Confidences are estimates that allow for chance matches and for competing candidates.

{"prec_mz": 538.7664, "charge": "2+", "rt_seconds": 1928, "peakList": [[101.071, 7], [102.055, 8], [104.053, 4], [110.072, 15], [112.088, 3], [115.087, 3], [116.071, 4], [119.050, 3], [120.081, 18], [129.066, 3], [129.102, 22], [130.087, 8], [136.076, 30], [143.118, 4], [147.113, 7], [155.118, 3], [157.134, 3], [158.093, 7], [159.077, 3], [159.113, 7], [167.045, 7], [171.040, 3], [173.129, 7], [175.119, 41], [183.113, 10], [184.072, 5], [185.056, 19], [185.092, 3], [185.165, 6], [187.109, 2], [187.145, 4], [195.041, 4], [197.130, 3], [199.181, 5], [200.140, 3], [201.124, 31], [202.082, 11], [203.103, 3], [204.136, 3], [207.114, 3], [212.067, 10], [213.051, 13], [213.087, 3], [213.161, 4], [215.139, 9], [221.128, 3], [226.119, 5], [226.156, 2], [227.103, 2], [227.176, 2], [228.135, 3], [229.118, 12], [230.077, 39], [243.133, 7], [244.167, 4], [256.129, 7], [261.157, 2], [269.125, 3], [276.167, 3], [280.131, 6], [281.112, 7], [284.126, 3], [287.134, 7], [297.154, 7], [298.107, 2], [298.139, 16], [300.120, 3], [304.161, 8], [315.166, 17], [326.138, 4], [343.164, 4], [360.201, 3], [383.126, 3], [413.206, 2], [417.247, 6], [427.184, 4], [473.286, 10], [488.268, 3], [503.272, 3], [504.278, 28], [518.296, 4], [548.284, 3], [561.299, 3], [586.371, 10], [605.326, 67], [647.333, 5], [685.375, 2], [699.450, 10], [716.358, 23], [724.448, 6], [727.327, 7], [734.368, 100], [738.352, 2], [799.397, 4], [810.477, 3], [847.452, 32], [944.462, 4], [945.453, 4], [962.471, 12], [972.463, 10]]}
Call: NN(+0.98)LETSIER (likely); else N(+0.98)NLETSIER (long shot)
Precursor neutral mass: 1075.518 Da
Identified fragments for the first candidate:
102.06  Imm-E
112.09  Imm-R-NH3
158.09  y1-NH3
173.13  internal SI-CO
175.12  y1
183.11  internal SI-H2O
201.12  internal SI
202.08  a2
212.07  b2-H2O
213.05  b2-NH3
215.14  internal LE-CO
229.12  internal N(+0.98)L
230.08  b2
243.13  internal LE
287.13  y2-NH3
304.16  y2
315.17  a3
326.14  b3-NH3
343.16  b3
417.25  y3
504.28  y4
605.33  y5
716.36  y6-H2O
734.37  y6
847.45  y7
944.46  y8-H2O
945.45  y8-NH3
962.47  y8

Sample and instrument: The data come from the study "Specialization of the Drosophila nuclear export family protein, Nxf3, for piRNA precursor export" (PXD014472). Sample organism: Drosophila melanogaster. Conditions of this sample: strain: w1118; material: ovary; genotype: wild type (control); time: 3-5 days old; treatment: Nxf3 immunoprecipitation; extract: anti-Nxf3 immunoprecipitate, on-bead trypsin digest. Proteins were digested with trypsin. Spectra were recorded on Q Exactive HF using HCD fragmentation.